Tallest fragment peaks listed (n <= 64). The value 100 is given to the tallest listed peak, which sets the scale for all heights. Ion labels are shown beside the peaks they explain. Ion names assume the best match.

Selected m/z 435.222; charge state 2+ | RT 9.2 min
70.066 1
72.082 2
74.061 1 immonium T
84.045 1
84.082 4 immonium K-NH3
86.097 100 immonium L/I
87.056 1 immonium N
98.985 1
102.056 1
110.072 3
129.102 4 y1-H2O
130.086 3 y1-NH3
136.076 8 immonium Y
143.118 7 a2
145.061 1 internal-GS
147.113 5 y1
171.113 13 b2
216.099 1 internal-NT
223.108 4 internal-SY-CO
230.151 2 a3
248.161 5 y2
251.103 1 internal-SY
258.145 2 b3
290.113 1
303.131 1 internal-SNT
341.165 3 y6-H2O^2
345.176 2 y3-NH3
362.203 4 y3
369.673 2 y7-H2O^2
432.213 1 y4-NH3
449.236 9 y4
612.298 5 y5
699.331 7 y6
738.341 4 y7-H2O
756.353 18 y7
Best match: LGSYSNTK (confidence 99%)
Calculated monoisotopic mass: 868.4290 Da; Bond coverage: 7 of 7; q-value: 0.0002

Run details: Protease for the digest: trypsin. Method used for fragmentation: HCD.